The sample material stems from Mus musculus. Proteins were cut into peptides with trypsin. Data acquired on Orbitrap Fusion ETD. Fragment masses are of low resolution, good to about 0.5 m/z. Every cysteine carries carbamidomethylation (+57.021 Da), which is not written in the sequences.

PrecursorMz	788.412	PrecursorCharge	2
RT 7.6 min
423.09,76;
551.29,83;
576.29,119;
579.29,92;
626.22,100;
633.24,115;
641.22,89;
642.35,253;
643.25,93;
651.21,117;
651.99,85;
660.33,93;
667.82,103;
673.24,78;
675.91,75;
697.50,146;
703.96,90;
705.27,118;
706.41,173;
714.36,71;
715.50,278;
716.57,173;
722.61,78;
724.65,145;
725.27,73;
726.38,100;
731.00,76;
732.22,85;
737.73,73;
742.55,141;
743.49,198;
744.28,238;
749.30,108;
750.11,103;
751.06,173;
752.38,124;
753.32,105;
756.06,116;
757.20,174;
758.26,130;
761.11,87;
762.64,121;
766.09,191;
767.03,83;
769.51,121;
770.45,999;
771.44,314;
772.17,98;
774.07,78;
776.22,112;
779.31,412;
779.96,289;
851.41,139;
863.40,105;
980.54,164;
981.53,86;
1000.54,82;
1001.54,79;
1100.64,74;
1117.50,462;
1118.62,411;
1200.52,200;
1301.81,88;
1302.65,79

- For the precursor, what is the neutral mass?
  Taking the proton mass 1.00728 off the m/z and then multiplying by 2 gives 1574.809 Da.

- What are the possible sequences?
  GSVSKHEFQAETKK (confidence 0.99)

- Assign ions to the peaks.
  y9 1117.50; prec-H2O++ 779.31; y9 13C 1118.62; b11 1200.52; y8 980.54; y7 851.41; y5 576.29; b6-NH3 579.29; y8 13C 981.53; b9 1000.54; y9-NH3 1100.64; b7 725.27

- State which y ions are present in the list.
  y5, y7, y8 and y9.